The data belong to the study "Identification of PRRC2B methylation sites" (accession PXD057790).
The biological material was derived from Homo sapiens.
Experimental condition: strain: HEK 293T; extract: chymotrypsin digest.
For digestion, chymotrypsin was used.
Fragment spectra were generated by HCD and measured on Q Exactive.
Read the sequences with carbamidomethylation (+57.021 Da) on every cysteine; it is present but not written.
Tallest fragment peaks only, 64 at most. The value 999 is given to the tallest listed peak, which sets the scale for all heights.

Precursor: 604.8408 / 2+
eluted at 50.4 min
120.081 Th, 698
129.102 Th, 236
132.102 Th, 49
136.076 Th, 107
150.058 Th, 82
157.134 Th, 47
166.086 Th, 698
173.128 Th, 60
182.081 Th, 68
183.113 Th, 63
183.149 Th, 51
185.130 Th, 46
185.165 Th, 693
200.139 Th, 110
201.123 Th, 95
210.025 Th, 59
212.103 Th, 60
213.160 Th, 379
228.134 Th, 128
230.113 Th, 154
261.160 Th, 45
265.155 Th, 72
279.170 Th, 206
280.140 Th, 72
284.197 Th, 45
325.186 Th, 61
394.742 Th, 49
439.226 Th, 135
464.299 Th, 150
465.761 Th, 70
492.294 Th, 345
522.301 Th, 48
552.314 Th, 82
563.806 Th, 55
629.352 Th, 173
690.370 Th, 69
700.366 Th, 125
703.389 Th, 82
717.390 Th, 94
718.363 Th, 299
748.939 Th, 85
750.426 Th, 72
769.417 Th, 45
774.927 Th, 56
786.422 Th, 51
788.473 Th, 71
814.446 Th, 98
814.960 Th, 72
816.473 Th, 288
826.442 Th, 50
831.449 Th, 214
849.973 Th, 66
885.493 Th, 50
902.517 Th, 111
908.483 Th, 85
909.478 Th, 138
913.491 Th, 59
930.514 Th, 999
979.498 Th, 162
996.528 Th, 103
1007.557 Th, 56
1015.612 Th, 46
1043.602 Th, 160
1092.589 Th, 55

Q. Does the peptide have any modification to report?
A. No, none.

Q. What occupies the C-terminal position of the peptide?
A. Phenylalanine, i.e. F.

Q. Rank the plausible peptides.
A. VLAAHPNLNLF
Conf.: 99%

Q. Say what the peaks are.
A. y1 166.09, y2 279.17, y6 717.39, y9 996.53, b2 213.16, b3 284.20, b5 492.29, b7 703.39, b8 816.47, b9 930.51, b9^2 465.76, b10 1043.60, b10^2 522.30, y2-18 261.16, y6-17 700.37, y9-17 979.50, y10-17 1092.59, b9-17 913.49, a2 185.17, a5 464.30, a8 788.47, a9 902.52, int LA-28 157.13, int LA 185.13, int NL-28 200.14, int PN 212.10, int NL 228.13, int AAH 280.14, int PNL 325.19, int PNLN 439.23, int PNLNL 552.31, imm. F 120.08

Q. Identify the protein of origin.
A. Coatomer subunit alpha (COPA, P53621), residues 296 to 306.

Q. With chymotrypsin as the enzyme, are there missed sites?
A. Missed cleavage count: 3; located after L2, L8 and L10.

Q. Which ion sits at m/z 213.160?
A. The annotation at m/z 213.160 is b2, which stands for the first 2 residues (VL), charge 1+.

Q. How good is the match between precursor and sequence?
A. The calculated m/z equals 604.8429; accordingly, the error equals -3.6 ppm.